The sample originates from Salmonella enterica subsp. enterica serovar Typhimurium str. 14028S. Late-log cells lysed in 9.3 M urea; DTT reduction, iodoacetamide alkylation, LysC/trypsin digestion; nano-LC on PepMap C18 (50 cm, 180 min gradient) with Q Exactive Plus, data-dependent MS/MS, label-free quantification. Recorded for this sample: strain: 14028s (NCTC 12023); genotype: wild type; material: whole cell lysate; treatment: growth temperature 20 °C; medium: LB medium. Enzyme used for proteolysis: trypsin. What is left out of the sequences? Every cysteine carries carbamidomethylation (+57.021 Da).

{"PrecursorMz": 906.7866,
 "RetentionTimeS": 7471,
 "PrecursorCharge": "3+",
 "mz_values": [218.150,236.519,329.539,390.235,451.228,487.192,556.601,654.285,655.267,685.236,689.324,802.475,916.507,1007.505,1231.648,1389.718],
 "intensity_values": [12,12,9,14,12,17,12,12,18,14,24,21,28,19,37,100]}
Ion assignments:
218.150  y2
390.235  y4
487.192  b4-H2O
689.324  b6
802.475  y8
916.507  y9
1231.648  y12
1389.718  y14
Best candidate: ENNFALPAVNCVGTDSINAVLETAAK
Est. probability: 0.90
Lower-ranked matches: none found
Modifications: only the fixed ones | Calculated mass: 2717.3330 Da | Mass error: +1.8 ppm | Intensity explained: 70% | Bonds covered: 7 of 25 | Residues the ladder does not order: E1-L6, P7-V12, G13-T14, D15-I17, A19-E22, T23-A24, A25-K26